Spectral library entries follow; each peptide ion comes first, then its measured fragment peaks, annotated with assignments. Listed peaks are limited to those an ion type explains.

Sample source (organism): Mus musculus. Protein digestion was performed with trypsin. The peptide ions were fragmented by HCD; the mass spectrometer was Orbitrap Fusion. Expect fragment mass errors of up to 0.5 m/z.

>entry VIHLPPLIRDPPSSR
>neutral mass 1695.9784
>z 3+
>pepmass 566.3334
* 175.1 (10) [y1]
* 185.1 (22) [a2]
* 350.2 (27) [b3]
* 351.2 (8) [b3 iso1]
* 463.4 (11) [b4]
* 495.7 (46) [y13^3+]
* 543.3 (59) [y5]
* 544.4 (19) [y5 iso1]
* 618.0 (100) [y11^2+]
* 674.6 (29) [y12^2+]
* 675.3 (13) [b12^2+]
* 743.2 (31) [y13^2+]
Reliability: 0.99

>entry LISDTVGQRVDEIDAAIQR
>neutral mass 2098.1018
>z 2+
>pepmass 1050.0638
* 175.1 (22) [y1]
* 199.1 (6) [a2]
* 227.2 (7) [b2]
* 286.3 (10) [a3]
* 303.2 (7) [y2]
* 399.2 (5) [y3-17]
* 470.3 (5) [y4-17]
* 487.2 (6) [y4]
* 558.4 (90) [y5]
* 559.3 (21) [y5 iso1]
* 629.4 (4) [b6]
* 786.4 (14) [y7]
* 796.5 (5) [b8-18]
* 836.2 (100) [y15^2+]
* 915.5 (58) [y8]
* 916.5 (19) [y8 iso1]
* 970.5 (8) [b9]
* 1041.4 (44) [prec-18^2+]
* 1129.7 (9) [y10]
* 1184.6 (28) [b11]
* 1185.6 (17) [b11 iso1]
* 1296.7 (7) [b12-17]
* 1297.7 (7) [b12-17 iso1]
* 1313.6 (7) [b12]
* 1314.8 (5) [b12 iso1]
* 1541.8 (10) [b14]
* 1542.9 (9) [b14 iso1]
Reliability: 0.99

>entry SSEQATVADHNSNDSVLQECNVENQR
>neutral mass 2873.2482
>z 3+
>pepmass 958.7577
* 546.3 (36) [y4]
* 746.4 (33) [a8]
* 763.5 (41) [b15-18^2+]
* 772.4 (31) [b15^2+]
* 862.4 (74) [y7]
* 991.4 (100) [y8]
* 1058.5 (23) [b20^2+]
* 1086.5 (29) [y19^2+]
* 1119.5 (69) [y9]
* 1120.5 (27) [y9 iso1]
* 1186.8 (22) [y21^2+]
* 1232.6 (60) [y10]
* 1233.6 (19) [y10 iso1]
Reliability: 0.99

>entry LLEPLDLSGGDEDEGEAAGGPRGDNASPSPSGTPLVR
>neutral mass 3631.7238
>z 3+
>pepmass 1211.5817
* 175.2 (6) [y1]
* 199.2 (9) [a2]
* 227.2 (12) [b2]
* 356.2 (5) [b3]
* 663.3 (2) [b6-18]
* 681.4 (3) [b6]
* 794.5 (3) [b7]
* 854.6 (3) [y17^2+]
* 883.2 (7) [y18^2+]
* 911.6 (12) [y19^2+]
* 913.6 (9) [y9]
* 982.6 (7) [y21^2+]
* 1010.6 (7) [y10]
* 1075.5 (7) [y23^2+]
* 1093.6 (100) [y34^3+]
* 1136.4 (17) [y35^3+]
* 1140.3 (12) [y24^2+]
* 1205.6 (13) [prec-18^3+]
* 1319.8 (5) [y27^2+]
* 1348.3 (8) [y28^2+]
* 1376.9 (24) [y29^2+]
* 1420.3 (16) [y30^2+]
Reliability: 0.99

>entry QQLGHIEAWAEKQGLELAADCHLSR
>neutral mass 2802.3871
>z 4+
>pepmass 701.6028
* 129.1 (100) [b2^2+]
* 159.1 (25) [immonium W]
* 175.1 (41) [y1]
* 240.1 (22) [b2-17]
* 245.1 (17) [y2-17]
* 257.1 (22) [b2]
* 308.2 (42) [y5^2+]
* 375.2 (17) [y3]
* 401.3 (20) [y7^2+]
* 436.8 (37) [y8^2+]
* 493.3 (17) [y9^2+]
* 615.3 (34) [y5]
* 730.3 (55) [y6]
* 801.4 (84) [y7]
* 872.5 (63) [y8]
* 892.6 (52) [y24^3+]
* 985.5 (26) [y9]
* 1114.6 (16) [y10]
* 1115.7 (12) [y10 iso1]
* 1117.6 (24) [b10-17]
* 1118.5 (21) [b10-17 iso1]
* 1246.6 (14) [b11-17]
Reliability: 0.99